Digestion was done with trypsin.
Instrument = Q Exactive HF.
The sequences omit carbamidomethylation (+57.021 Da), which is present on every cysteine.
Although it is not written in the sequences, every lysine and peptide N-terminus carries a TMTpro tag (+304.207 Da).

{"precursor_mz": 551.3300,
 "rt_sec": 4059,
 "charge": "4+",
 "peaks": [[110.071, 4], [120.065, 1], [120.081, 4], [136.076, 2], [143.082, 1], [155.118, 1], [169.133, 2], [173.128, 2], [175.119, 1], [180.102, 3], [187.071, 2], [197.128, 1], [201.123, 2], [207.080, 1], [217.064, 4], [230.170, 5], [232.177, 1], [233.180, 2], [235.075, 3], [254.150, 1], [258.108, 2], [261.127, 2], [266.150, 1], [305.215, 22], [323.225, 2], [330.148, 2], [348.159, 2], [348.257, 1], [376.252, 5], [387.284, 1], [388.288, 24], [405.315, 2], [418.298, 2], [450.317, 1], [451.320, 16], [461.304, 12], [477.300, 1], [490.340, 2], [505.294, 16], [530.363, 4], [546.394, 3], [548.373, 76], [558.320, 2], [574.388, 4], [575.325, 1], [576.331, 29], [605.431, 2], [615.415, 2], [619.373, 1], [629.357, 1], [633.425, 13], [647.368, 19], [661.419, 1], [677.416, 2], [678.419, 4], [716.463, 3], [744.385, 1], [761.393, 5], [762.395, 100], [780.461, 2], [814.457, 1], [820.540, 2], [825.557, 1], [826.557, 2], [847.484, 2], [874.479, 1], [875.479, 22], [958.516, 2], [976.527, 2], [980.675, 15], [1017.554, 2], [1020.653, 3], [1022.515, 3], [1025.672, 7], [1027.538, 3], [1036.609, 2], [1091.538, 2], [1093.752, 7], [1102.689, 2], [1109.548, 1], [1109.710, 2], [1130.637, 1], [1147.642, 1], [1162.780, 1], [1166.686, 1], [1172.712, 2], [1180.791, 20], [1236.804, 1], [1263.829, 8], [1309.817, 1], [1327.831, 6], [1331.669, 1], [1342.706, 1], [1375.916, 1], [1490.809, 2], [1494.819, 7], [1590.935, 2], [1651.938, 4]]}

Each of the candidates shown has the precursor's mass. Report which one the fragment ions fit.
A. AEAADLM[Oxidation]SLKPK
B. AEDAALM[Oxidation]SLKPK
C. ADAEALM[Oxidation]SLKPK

Candidate A.

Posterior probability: 0.99
Assignments: 451.320 y1 | 548.373 y2 | 980.675 y3 | 1093.752 y4 | 1180.791 y5 | 1327.831 y6 | 376.252 b1 | 505.294 b2 | 576.331 b3 | 647.368 b4 | 762.395 b5 | 875.479 b6 | 1022.515 b7 | 1109.548 b8 | 530.363 y2-18 | 1162.780 y5-18 | 1263.829 y6-64 | 1309.817 y6-18 | 558.320 b3-18 | 629.357 b4-18 | 744.385 b5-18 | 958.516 b7-64 | 1091.538 b8-18 | 1590.935 b10-64 | 348.257 a1 | 477.300 a2 | 619.373 a4 | 847.484 a6 | 143.082 internal AA | 173.128 internal SL-28 | 187.071 internal AD | 201.123 internal SL | 207.080 internal M[Oxidation]S-28 | 217.064 internal M[Oxidation]S-18 | 235.075 internal M[Oxidation]S | 258.108 internal AAD | 261.127 internal LM[Oxidation] | 330.148 internal LM[Oxidation]S-18 | 348.159 internal LM[Oxidation]S | 546.394 internal LK | 615.415 internal SLK-18 | 633.425 internal SLK | 780.461 internal M[Oxidation]SLK | 305.215 tag ion